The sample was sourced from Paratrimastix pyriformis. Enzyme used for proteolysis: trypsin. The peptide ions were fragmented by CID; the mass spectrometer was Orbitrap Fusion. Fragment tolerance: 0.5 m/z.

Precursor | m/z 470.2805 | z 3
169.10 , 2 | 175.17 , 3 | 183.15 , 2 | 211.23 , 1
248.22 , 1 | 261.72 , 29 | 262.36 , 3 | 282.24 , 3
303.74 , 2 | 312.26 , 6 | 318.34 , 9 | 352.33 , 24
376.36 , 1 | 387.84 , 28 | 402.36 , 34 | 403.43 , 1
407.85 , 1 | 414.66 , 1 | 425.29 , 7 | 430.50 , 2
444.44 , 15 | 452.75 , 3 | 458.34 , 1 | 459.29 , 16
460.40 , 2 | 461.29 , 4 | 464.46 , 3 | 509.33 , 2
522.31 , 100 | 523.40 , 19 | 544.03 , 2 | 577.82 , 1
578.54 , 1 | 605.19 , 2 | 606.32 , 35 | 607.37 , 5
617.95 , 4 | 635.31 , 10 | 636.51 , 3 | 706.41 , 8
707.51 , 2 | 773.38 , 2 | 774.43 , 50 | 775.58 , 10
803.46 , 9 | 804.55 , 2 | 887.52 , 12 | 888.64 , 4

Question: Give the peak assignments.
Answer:
| m/z | ion |
|---|---|
| 175.17 | y1 |
| 261.72 | y4^2+ |
| 312.26 | y2 |
| 318.34 | y5^2+ |
| 352.33 | b4^2+ |
| 387.84 | b5^2+ |
| 402.36 | y7^2+ |
| 425.29 | y3 |
| 444.44 | b6^2+ |
| 459.29 | b2 |
| 460.40 | b2 isotope |
| 464.46 | prec-H2O^3+ |
| 522.31 | y4 |
| 523.40 | y4 isotope |
| 606.32 | b3 |
| 607.37 | b3 isotope |
| 617.95 | b9^2+ |
| 635.31 | y5 |
| 706.41 | y6 |
| 707.51 | y6 isotope |
| 774.43 | b5 |
| 775.58 | b5 isotope |
| 803.46 | y7 |
| 804.55 | y7 isotope |
| 887.52 | b6 |
| 888.64 | b6 isotope |

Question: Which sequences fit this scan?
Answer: (tmt)-TQFPALPLHR
Match confidence: secure

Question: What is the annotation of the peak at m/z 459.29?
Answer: Peak m/z 459.29 -> b2: the first 2 residues (TQ), charge 1+.